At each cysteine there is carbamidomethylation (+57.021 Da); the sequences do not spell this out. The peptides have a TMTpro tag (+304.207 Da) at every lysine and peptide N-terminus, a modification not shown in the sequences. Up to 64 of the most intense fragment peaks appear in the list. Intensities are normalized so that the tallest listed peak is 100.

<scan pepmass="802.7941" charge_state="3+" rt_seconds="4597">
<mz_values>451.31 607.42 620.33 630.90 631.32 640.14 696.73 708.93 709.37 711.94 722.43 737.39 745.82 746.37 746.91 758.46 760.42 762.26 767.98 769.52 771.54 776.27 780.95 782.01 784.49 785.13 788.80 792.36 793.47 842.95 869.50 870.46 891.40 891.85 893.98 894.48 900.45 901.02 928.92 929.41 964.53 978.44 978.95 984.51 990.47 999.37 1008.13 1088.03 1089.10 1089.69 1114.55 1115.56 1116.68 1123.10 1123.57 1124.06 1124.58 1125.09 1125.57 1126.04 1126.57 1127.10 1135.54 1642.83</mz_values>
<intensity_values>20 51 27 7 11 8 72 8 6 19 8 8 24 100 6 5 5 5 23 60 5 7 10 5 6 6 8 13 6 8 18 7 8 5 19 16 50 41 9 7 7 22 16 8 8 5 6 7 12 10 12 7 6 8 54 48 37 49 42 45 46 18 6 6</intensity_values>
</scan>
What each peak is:
mz,ion
451.31,y1
607.42,y3
620.33,b3
708.93,y7 2+
711.94,b8 2+
722.43,y4
758.46,y8 2+
760.42,b9-H2O 2+
769.52,b9 2+
792.36,b5
793.47,b5 isotope
842.95,b10 2+
869.50,y5
870.46,y5 isotope
891.40,b6
893.98,y11 2+
900.45,b11 2+
928.92,b12 2+
978.44,b13 2+
984.51,y6
990.47,b7
1008.13,y13 2+
Best match: SLDGDVVKDFDGVK (99%)
PTMs: only the fixed ones
Molecular formula: C89[13C]21H179N19[15N]6O33
Monoisotopic mass: 2405.3624 Da
Precursor mass error: -0.8 ppm
Explained intensity: 32%
Backbone bonds with an ion: 11 of 13
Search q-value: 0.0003
Protein's organism: Streptomyces formicae
Precursor neutral mass: 2405.360 Da

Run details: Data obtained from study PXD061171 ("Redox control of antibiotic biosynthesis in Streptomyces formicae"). Organism: Streptomyces formicae. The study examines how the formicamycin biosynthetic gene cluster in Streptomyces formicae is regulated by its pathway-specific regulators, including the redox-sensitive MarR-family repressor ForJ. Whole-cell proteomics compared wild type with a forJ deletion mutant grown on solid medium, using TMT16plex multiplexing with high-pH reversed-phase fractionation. Sample details: material: whole-cell biomass; medium: SFM agar; time: 5 days growth. Proteins were proteolysed with trypsin. Mass spectrometer: Orbitrap Eclipse. Fragmentation method: CID. Fragment masses are of low resolution, good to about 0.5 m/z.